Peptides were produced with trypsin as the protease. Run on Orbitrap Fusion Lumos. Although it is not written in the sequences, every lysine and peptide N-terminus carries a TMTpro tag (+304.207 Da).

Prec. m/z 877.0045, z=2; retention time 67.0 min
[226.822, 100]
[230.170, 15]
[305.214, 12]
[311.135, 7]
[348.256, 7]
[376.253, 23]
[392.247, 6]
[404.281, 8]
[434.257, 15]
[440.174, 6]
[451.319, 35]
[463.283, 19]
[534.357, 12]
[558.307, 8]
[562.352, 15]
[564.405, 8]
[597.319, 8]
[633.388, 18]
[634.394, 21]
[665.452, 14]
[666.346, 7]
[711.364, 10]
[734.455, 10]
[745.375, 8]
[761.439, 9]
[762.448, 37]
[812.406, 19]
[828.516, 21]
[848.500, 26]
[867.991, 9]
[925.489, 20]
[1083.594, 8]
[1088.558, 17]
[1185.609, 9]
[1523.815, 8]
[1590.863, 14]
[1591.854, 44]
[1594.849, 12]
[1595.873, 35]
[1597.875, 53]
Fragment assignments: 305.214 (tag ion); 434.257 (b1); 451.319 (y1); 564.405 (y2); 597.319 (b2); 665.452 (y3); 711.364 (b3); 812.406 (b4); 828.516 (y4); 867.991 (precursor-H2O++); 925.489 (b5); 1088.558 (b6)
Proposed peptide: EYNTIYTIK
How sure: firm
Modified residues: only the fixed ones
Formula: C69[13C]14H131N13[15N]4O23
Error: -0.6 ppm
Intensity explained: 25%
Backbone bonds with an ion: 8 of 8
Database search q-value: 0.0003